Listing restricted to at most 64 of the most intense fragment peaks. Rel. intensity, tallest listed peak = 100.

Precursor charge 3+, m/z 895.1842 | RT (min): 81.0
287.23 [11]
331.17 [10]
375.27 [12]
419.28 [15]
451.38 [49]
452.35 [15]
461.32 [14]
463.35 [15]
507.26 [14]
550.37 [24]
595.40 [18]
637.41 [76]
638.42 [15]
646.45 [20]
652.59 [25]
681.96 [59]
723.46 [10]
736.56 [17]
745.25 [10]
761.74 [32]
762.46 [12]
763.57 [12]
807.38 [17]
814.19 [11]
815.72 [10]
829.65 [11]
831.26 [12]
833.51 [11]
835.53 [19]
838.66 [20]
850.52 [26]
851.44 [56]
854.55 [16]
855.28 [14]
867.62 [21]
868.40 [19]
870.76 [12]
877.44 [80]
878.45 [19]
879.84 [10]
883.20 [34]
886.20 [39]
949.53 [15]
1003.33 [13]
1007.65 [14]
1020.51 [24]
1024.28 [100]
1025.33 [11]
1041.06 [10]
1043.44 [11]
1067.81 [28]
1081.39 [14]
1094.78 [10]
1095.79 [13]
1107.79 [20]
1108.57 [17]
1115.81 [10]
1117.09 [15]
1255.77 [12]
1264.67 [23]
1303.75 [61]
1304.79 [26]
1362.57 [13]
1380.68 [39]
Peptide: [TMTpro]-SLSDTLVSTTAPSGIVNVSVK[TMTpro]
Certainty: fairly high
Modifications: a TMTpro tag on the N-terminus and a TMTpro tag on K21
Formula: C105[13C]14H205N25[15N]4O39
Error: +0.3 ppm
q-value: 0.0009
Protein match: Protein TASOR 2 (TASOR2, Q5VWN6)
Protein's organism: Homo sapiens
Annotated peaks: y1 (451.38) | y2 (550.37) | y3 (637.41) | y4 (736.56) | y5 (850.52) | y6 (949.53) | y10 (1303.75) | y10++ (652.59) | b7 (1020.51) | b11 (1380.68) | b18++ (1024.28) | b19++ (1067.81) | b20++ (1117.09) | y5-NH3 (833.51) | b10-H2O++ (646.45) | b11-H2O++ (681.96) | y1 iso1 (452.35) | y3 iso1 (638.42) | y10 iso1 (1304.79)

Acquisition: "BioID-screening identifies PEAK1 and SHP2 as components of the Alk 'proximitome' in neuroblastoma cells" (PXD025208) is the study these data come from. This sample is of Homo sapiens origin. For digestion, trypsin was used. Spectra were recorded on Orbitrap Fusion Lumos using CID fragmentation. Fragment tolerance: 0.5 m/z.